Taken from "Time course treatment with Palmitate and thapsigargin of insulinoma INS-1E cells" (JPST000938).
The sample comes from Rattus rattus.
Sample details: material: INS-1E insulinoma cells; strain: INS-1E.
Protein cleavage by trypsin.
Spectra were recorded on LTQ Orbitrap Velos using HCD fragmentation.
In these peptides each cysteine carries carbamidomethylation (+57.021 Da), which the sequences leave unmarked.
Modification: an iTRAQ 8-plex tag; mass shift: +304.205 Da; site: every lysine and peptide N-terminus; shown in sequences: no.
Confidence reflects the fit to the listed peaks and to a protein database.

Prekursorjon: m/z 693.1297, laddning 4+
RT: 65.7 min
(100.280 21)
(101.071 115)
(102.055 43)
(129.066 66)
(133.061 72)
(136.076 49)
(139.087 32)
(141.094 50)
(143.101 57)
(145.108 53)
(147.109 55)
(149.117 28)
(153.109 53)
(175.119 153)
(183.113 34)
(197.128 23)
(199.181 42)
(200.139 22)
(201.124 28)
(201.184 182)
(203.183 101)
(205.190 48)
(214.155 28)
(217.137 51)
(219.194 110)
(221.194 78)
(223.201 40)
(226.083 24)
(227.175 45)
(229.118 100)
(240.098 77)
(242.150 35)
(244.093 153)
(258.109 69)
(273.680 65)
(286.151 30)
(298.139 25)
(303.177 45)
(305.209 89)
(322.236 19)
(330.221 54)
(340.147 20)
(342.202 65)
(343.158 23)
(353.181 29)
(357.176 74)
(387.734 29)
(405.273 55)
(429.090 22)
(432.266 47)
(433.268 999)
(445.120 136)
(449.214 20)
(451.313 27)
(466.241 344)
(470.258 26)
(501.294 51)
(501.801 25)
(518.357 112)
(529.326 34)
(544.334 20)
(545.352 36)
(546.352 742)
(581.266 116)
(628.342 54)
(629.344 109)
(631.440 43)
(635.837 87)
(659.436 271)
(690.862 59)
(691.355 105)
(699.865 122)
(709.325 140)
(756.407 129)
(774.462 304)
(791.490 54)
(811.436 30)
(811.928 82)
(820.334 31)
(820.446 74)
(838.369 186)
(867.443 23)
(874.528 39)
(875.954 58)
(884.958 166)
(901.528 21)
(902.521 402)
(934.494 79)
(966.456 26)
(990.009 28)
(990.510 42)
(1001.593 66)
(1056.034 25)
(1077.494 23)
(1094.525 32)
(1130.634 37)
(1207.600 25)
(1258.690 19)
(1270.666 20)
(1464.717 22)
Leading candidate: QLLDQVEQIQKEQDYQR
Estimated probability: 0.99
Molecular formula: C106[13C]14H197N33[15N]2O39
Intensity explained: 73%
Measured neutral mass: 2768.490 Da
Stretches of unproven order: none
Fragment annotation: b1 = 433.268; b2 = 546.352; b5 = 902.521; y3 = 466.241; b4 = 774.462; b3 = 659.436; y6 = 838.369; y11^2 = 884.958; y1 = 175.119; int(DQ) = 244.093; y5 = 709.325; y9^2 = 756.407; y8^2 = 699.865; y4 = 581.266; Q immonium = 101.071; a2 = 518.357; y8-17^2 = 691.355; int(LD) = 229.118; whole tag = 305.209; y7^2 = 635.837; y10-17^2 = 811.928; y12^2 = 934.494; int(EQ-18) = 240.098; int(LDQ) = 357.176; int(EQ) = 258.109; b6 = 1001.593; int(LLD) = 342.202; y8-18^2 = 690.862; y11-18^2 = 875.954; a1 = 405.273; Y immonium = 136.076; int(LL) = 227.175; y2 = 303.177; E immonium = 102.055; a3 = 631.440; int(LL-28) = 199.181; y13-17^2 isotope = 990.510; a5 = 874.528; b7 = 1130.634; int(QI) = 242.150; b2-17 = 529.326; y2-17 = 286.151; y10-18^2 = 811.436; int(LD-28) = 201.124; y13-17^2 = 990.009; int(QI-28) = 214.155; int(LLDQ) = 470.258; y14^2 = 1056.034; int(DQV) = 343.158; y7 = 1270.666; y3-17 = 449.214; b8 = 1258.690